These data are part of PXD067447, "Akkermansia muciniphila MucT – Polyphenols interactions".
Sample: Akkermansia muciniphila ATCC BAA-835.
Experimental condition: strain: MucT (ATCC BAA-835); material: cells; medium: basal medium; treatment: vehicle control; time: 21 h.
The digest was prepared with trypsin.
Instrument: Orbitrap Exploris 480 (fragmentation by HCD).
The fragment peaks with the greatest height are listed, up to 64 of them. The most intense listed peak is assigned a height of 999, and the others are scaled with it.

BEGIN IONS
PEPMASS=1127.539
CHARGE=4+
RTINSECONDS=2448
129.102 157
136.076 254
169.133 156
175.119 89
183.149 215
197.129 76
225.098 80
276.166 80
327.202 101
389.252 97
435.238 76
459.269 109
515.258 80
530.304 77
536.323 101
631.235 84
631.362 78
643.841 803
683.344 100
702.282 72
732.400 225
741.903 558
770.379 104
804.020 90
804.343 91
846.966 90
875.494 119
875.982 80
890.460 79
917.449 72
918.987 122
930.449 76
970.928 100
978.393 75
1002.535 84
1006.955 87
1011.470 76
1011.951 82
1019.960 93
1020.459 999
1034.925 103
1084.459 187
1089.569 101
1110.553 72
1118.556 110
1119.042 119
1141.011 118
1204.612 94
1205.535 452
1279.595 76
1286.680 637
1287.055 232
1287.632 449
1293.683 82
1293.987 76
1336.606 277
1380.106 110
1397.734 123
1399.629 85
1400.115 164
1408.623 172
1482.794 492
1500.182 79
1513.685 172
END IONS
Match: [Acetyl]-SENHYAEFSECSMRPQEVLEYVSGPIPVPEEGEVLVRMK (60%) or none of these (40%)
Matched peaks:
mz,ion
1286.68,y11
643.84,y11²⁺
1482.79,y13
741.90,y13²⁺
846.97,y15²⁺
875.49,y16²⁺
918.99,y17²⁺
1397.73,y25²⁺
129.10,y1-H2O
136.08,imm Y